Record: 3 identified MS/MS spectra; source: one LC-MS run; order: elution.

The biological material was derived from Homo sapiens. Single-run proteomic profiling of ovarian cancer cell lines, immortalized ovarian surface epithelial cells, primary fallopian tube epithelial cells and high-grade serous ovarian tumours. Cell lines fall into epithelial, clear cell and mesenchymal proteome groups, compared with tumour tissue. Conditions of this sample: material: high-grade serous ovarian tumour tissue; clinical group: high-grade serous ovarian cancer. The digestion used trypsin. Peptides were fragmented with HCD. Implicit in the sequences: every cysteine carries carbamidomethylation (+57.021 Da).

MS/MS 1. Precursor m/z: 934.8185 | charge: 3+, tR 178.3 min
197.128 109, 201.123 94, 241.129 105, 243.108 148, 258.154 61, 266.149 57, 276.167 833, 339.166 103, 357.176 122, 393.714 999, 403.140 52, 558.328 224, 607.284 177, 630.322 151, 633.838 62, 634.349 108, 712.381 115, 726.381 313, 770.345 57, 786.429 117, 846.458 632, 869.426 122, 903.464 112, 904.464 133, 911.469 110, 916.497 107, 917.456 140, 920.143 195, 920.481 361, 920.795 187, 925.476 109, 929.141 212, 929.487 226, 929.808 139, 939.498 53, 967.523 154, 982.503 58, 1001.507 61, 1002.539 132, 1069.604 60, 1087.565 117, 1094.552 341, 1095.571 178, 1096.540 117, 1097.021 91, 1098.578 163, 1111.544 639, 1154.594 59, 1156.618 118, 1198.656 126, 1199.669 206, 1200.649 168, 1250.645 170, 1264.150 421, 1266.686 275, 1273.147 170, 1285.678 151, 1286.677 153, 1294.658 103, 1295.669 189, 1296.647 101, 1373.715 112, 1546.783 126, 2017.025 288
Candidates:
1. TRGYEYVLEPSPVSLPLDRPQETR (0.90)
Elemental formula: C124H196N34O40
Mass error: -0.4 ppm
Source protein: RCC1-like G exchanging factor-like protein (RCC1L, Q96I51)
Position in protein: 152-175
Precursor neutral mass: 2801.434 Da
Fragment assignments: y2 (276.167), y5 (630.322), y6 (786.429), y6++ (393.714), y15++ (846.458), y17++ (967.523), y19++ (1098.578), y22++ (1273.147), b2 (258.154), b5 (607.284), b6 (770.345), b7 (869.426), b8 (982.503), b9 (1111.544), b18 (2017.025), b22++ (1264.150), y9-NH3 (1094.552), y11-NH3 (1294.658), y20-NH3++ (1154.594), b2-NH3 (241.129), precursor-NH3+++ (929.141), internal-PV (197.128), internal-SL (201.123)

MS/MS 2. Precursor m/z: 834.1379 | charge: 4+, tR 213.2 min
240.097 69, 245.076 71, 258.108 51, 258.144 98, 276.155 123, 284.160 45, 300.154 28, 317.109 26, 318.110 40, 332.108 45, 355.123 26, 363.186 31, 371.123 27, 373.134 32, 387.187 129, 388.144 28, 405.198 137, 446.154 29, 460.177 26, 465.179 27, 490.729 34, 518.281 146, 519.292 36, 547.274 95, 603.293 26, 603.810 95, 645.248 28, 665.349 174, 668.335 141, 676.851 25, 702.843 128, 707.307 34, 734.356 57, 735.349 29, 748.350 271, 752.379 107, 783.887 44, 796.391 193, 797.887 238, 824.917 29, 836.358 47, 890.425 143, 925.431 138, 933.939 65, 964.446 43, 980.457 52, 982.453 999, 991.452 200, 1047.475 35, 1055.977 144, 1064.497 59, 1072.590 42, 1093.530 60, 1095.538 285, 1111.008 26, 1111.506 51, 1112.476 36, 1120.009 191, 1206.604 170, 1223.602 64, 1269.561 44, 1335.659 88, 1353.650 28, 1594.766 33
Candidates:
1. AAATDHRQELIECVANSDEQLGEMFLEEK (0.99)
Elemental formula: C139H221N39O52S2
Mass error: -1.9 ppm
Source protein: Elongation factor G, mitochondrial (GFM1, Q96RP9)
Position in protein: 244-272
Precursor neutral mass: 3332.522 Da
Fragment assignments: y2 (276.155), y3 (405.198), y4 (518.281), y5 (665.349), y6 (796.391), y7 (925.431), y8 (982.453), y9 (1095.538), y10 (1223.602), y27+++ (1064.497), b9 (980.457), b9++ (490.729), b10 (1093.530), b10++ (547.274), b11++ (603.810), b12 (1335.659), b12++ (668.335), b13++ (748.350), b14 (1594.766), b14++ (797.887), b16++ (890.425), b17++ (933.939), b18++ (991.452), b19++ (1055.977), b20++ (1120.009), y2-H2O (258.144), y3-H2O (387.187), y8-H2O (964.446), y10-H2O++ (603.293), b20-H2O++ (1111.008), internal-QE-H2O (240.097), internal-DE (245.076), internal-QE (258.108), internal-LGE (300.154), internal-NSD (317.109), internal-GEM (318.110), internal-SDE (332.108), internal-DEQ-H2O (355.123), internal-DEQ (373.134), internal-ANSD (388.144), internal-NSDE (446.154), internal-GEMF (465.179), b20-H2O++ M+1 (1111.506)

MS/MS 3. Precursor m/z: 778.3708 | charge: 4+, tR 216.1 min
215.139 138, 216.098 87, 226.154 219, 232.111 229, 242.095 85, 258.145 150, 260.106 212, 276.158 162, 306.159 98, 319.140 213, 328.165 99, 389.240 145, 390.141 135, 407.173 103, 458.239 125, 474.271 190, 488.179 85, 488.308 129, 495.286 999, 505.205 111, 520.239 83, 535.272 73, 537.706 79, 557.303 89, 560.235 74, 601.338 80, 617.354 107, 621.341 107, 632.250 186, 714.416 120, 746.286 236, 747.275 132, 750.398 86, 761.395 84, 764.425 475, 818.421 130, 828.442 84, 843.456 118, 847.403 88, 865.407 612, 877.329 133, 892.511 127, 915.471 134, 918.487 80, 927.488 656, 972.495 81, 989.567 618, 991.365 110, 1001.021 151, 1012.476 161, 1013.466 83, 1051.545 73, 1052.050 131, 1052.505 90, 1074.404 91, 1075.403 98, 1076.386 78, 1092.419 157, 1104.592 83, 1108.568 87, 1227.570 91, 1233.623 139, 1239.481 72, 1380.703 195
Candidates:
1. QMFGNADMNTFPTFKFEDPKFEVIEK (0.99)
Elemental formula: C143H208N32O42S2
Mass error: -0.8 ppm
Source protein: ATP synthase peripheral stalk subunit F6, mitochondrial (ATP5PF, P18859)
Position in protein: 80-105
Precursor neutral mass: 3109.454 Da
Fragment assignments: y2 (276.158), y3 (389.240), y4 (488.308), y5 (617.354), y6 (764.425), y7 (892.511), y8 (989.567), y8++ (495.286), y9 (1104.592), y11 (1380.703), y13++ (828.442), y15++ (927.488), y16++ (1001.021), y17++ (1051.545), y18++ (1108.568), b2 (260.106), b3 (407.173), y2-H2O (258.145), y15-H2O++ (918.487), b2-H2O (242.095), b5-H2O (560.235), b6-NH3 (632.250), b7-H2O (746.286), b7-NH3 (747.275), b8-H2O (877.329), b10-H2O (1092.419), b11-H2O (1239.481), a2 (232.111), internal-NT (216.098), internal-PK (226.154), internal-FGN (319.140), internal-PTFK (474.271), internal-KFED (520.239), internal-PKFEV (601.338), internal-PTFKF (621.341), internal-PKFEVI (714.416), y17++ M+1 (1052.050)